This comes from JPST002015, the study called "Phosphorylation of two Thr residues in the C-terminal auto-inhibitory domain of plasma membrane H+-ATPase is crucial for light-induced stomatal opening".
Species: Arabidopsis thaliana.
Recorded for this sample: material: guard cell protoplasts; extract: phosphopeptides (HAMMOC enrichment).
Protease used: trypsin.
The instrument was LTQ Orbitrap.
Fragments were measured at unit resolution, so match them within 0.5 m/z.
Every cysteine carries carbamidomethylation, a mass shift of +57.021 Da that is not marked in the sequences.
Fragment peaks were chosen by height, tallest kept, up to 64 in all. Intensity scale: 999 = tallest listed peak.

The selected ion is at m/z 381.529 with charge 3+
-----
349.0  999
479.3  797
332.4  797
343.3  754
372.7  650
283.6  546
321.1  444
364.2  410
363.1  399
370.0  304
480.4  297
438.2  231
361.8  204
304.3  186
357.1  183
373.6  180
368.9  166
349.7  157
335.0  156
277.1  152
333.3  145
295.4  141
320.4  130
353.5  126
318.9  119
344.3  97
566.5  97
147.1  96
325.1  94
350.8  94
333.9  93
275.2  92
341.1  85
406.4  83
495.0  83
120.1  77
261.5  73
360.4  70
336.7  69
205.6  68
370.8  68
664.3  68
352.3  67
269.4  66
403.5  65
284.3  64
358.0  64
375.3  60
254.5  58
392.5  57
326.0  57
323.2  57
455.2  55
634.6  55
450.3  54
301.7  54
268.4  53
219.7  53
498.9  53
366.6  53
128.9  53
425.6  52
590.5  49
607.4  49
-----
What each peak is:
mz,ion
120.1,imm(F)
147.1,y_1
219.7,b_4-H3PO4++
275.2,y_2
283.6,b_5-H3PO4++
304.3,y_5++
325.1,b_3-H3PO4
332.4,y_3 or b_5++
349.0,precursor-H3PO4+++
357.1,b_6-H3PO4++
406.4,b_6++
438.2,b_4-H3PO4
479.3,y_4
480.4,y_4 13C
498.9,b_8++
607.4,y_5
664.3,b_5
ID: VRS[Phospho]IQFGQK
Confidence: 98%
Mods: phosphorylation on S3
Share of listed intensity explained: 41%
Residues whose order the peaks leave open: V1-I4